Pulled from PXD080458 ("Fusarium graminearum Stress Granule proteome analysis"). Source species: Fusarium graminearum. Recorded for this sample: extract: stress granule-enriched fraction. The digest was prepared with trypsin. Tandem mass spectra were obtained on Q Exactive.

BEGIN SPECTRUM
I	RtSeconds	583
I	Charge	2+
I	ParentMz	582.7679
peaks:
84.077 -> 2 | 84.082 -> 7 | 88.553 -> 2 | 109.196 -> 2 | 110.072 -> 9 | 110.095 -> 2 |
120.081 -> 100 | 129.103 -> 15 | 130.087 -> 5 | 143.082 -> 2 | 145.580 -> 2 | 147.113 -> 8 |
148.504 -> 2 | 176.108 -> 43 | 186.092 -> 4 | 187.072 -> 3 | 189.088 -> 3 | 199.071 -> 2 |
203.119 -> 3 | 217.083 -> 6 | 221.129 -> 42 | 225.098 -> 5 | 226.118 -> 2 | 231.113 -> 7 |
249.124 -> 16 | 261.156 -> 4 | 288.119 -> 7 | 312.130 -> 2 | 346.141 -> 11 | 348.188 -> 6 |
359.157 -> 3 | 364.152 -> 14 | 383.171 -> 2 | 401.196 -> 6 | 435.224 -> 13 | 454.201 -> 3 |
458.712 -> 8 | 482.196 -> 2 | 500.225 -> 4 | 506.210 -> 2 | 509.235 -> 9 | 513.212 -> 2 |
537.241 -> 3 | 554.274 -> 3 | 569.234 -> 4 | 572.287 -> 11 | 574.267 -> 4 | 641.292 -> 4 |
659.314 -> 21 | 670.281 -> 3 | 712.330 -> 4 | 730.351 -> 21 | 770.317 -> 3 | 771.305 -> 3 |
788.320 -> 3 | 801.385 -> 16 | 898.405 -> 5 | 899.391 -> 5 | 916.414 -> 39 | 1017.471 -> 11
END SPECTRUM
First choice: FTDAASHSSNK, confident, 99%
PTMs: none
Monoisotopic mass: 1163.5207 Da
Bonds covered: 10 of 10
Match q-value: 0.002
Observed mass: 1163.521 Da
Cleavage: one end was not made by the enzyme
Order taken from the database: none
Annotation: 84.082: imm K-NH3 | 110.072: imm H | 120.081: imm F | 129.103: y1-H2O | 130.087: y1-NH3 | 143.082: int AA | 147.113: y1 | 187.072: int DA | 189.088: int TD-CO | 199.071: int TD-H2O | 217.083: int TD | 221.129: a2 | 225.098: int SH | 231.113: b2-H2O | 249.124: b2 | 261.156: y2 | 288.119: int TDA | 312.130: int SHS | 346.141: b3-H2O | 348.188: y3 | 359.157: int TDAA | 364.152: b3 | 383.171: int ASHS | 401.196: y8(2+) | 435.224: y4 | 458.712: y9(2+) | 500.225: y10-H2O(2+) | 509.235: y10(2+) | 554.274: y5-H2O | 572.287: y5 | 659.314: y6 | 712.330: y7-H2O | 730.351: y7 | 801.385: y8 | 898.405: y9-H2O | 899.391: y9-NH3 | 916.414: y9 | 1017.471: y10